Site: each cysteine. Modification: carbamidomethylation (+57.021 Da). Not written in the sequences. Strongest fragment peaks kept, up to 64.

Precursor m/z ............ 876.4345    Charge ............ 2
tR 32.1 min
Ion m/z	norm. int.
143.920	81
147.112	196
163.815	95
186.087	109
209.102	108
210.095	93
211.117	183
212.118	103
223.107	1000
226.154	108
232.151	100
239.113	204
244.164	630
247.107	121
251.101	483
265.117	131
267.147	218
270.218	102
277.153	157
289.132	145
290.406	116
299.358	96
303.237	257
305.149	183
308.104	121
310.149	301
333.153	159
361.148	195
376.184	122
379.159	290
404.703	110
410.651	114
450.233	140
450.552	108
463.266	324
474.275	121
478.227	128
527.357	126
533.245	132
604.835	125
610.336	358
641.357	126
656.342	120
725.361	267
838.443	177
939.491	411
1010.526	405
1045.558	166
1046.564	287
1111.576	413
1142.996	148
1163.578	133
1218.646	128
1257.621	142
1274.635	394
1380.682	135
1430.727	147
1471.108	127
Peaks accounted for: 147.112 is y_1, 303.237 is y_2, 463.266 is y_3, 610.336 is y_4, 725.361 is y_5, 838.443 is y_6, 939.491 is y_7, 1010.526 is y_8, 1111.576 is y_9, 1274.635 is y_10, 1430.727 is y_12, 251.101 is b_2, 379.159 is b_4, 478.227 is b_5, 1257.621 is y_10-NH3, 361.148 is b_4-H2O, 223.107 is a_2, 450.233 is a_5, 247.107 is int. YT-H2O, 265.117 is int. YT, 308.104 is int. FC, 376.184 is int. IDF
Peptide candidates:
* SYAGVYTATIDFCK[Dimethyl]K, fairly high
Mass error: -3.2 ppm
Backbone bonds with an ion: 13 of 14
Organism: Flavobacterium johnsoniae

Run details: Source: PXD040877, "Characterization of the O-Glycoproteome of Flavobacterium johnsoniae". organism=Flavobacterium johnsoniae UW101. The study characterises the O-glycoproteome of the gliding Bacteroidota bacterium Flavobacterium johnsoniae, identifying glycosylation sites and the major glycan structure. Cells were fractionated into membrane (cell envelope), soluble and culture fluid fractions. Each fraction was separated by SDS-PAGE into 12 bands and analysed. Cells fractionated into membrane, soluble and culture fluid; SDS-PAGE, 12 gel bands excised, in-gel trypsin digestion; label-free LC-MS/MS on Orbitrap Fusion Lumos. Conditions of this sample: strain: UW101; material: soluble fraction; extract: SDS-PAGE gel bands, trypsin digest. The peptides come from proteins digested with trypsin. Data were collected on Orbitrap Fusion Lumos.